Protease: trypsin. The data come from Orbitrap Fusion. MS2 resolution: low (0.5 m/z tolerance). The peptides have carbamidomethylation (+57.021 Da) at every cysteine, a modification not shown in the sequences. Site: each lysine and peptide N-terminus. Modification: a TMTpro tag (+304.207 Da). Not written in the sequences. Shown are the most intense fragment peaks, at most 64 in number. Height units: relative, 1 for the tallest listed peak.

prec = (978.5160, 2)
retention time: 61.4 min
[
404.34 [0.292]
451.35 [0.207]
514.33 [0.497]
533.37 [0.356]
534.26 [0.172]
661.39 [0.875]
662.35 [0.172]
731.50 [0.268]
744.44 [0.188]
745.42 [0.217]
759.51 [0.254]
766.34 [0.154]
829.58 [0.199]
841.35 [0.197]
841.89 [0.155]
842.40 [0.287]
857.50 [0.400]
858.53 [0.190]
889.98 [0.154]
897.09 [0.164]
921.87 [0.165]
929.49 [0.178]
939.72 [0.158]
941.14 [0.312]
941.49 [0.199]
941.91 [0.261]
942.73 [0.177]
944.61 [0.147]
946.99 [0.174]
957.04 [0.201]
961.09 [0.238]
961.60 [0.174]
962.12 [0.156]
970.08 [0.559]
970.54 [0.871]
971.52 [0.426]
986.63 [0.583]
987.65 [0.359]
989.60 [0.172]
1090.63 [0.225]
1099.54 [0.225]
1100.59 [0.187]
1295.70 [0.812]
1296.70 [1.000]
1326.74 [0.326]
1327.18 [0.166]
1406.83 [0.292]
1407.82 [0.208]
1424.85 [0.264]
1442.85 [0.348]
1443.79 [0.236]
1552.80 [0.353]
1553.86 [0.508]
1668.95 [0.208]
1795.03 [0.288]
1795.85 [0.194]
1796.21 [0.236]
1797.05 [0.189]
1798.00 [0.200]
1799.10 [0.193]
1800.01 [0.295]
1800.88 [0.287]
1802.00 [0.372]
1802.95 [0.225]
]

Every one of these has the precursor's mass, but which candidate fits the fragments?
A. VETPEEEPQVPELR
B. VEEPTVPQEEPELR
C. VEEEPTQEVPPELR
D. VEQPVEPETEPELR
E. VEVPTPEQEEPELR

The peptide is VEQPVEPETEPELR (D).

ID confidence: 99%
Peak annotations: 404.34 is b1; 514.33 is y4; 533.37 is b2; 661.39 is b3; 662.35 is b3 13C; 744.44 is y6; 829.58 is a5; 857.50 is b5; 858.53 is b5 13C; 970.54 is y8; 971.52 is y8 13C; 986.63 is b6; 987.65 is b6 13C; 1099.54 is y9; 1100.59 is y9 13C; 1295.70 is y11; 1296.70 is b9-NH3; 1424.85 is b10-H2O; 1442.85 is b10; 1443.79 is b10 13C; 1552.80 is y13; 1668.95 is b12